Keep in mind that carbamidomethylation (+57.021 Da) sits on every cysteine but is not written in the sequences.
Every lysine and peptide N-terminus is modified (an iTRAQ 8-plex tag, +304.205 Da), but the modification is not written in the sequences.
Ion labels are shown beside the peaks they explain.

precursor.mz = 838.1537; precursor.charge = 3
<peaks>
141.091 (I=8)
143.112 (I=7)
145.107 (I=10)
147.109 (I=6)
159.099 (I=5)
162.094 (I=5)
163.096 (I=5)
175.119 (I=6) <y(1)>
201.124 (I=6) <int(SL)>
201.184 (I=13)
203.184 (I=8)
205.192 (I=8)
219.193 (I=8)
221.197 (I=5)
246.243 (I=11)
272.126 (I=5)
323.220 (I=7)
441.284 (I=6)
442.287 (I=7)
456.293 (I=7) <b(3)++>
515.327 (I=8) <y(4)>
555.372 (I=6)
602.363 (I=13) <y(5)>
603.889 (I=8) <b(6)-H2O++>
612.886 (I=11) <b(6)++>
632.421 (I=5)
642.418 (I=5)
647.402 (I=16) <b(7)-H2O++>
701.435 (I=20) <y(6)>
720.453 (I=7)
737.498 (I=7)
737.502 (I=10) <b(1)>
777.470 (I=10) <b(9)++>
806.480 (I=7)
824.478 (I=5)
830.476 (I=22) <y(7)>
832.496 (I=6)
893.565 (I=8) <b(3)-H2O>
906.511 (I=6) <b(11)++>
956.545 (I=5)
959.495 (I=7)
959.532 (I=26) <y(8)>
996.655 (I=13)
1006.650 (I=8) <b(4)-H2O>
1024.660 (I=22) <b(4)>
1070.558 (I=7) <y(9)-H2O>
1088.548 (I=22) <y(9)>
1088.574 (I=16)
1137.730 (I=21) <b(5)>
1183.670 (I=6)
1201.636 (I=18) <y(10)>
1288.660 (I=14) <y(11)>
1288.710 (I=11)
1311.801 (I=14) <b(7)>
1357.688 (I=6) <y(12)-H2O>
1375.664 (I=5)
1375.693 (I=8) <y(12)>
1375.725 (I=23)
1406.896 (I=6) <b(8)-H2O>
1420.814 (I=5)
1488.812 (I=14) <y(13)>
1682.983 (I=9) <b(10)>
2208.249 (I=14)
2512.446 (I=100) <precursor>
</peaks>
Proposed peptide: KSSLISSLEEEVSILNR
Assignment confidence: 0.99
Theoretical neutral mass: 2511.4369 Da; Error: +0.9 ppm; Cleavages seen: 13 of 16; From protein: Nuclear mitotic apparatus protein 1 (Numa1, E9Q7G0); Residues: 1219-1235; Species: Mus musculus; Order taken from the database: I14-N16

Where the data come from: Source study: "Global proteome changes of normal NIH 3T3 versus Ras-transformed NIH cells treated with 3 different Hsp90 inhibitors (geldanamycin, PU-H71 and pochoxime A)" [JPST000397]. The sample is from Mus musculus. Cell pellets after 24 h inhibitor or DMSO treatment; tryptic digestion, iTRAQ 8-plex labelling, peptide fractionation, LC-MS/MS on TripleTOF 5600, quantification with ProteinPilot. Experimental condition: material: cultured fibroblast cells; time: 24 h treatment; medium: DMEM with 10% fetal bovine serum; mixed in run: normal NIH-3T3 and Ras-transformed NIH-3T3 cells treated with vehicle (DMSO), geldanamycin, PU-H71 or pochoxime A. The digestion used trypsin. Measurements were performed with TripleTOF 5600 as the instrument.